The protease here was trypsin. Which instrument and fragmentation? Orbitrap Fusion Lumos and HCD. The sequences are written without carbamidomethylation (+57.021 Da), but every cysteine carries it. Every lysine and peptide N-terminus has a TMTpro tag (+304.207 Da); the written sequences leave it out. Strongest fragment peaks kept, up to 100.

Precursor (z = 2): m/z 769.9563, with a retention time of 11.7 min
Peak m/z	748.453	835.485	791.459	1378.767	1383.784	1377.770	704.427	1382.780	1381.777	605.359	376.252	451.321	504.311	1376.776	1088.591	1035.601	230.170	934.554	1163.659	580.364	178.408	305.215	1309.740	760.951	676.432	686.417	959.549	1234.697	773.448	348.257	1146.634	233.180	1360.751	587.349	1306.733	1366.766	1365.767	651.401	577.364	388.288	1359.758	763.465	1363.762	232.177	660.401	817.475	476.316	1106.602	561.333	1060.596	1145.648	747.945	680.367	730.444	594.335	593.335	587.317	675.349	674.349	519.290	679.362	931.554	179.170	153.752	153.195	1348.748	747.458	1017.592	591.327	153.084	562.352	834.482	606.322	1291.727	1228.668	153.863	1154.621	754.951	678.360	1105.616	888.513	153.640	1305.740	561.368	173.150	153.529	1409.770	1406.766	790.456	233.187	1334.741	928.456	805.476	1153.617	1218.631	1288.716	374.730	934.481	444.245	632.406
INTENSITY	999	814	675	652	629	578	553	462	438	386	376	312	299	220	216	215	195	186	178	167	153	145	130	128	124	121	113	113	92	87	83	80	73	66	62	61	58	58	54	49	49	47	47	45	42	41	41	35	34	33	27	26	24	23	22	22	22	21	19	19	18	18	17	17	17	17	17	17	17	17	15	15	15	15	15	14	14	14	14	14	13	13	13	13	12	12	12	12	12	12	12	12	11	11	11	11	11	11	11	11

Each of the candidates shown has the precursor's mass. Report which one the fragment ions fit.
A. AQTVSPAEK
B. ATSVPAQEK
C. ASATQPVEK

A; AQTVSPAEK. Count of matched b and y ions: 17 for A, 6 for B and 6 for C.

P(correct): 0.99
Peak labels: 305.22 -> tag ion | 348.26 -> a1 | 374.73 -> y4++ | 376.25 -> b1 | 451.32 -> y1 | 476.32 -> a2 | 504.31 -> b2 | 562.35 -> y2-H2O | 577.36 -> a3 | 580.36 -> y2 | 587.35 -> b3-H2O | 605.36 -> b3 | 651.40 -> y3 | 676.43 -> a4 | 686.42 -> b4-H2O | 704.43 -> b4 | 730.44 -> y4-H2O | 748.45 -> y4 | 760.95 -> prec-H2O++ | 763.47 -> a5 | 773.45 -> b5-H2O | 791.46 -> b5 | 817.48 -> y5-H2O | 835.49 -> y5 | 888.51 -> b6 | 931.55 -> a7 | 934.55 -> y6 | 959.55 -> b7 | 1017.59 -> y7-H2O | 1035.60 -> y7 | 1060.60 -> a8 | 1088.59 -> b8 | 1145.65 -> y8-H2O | 1146.63 -> y8-NH3 | 1163.66 -> y8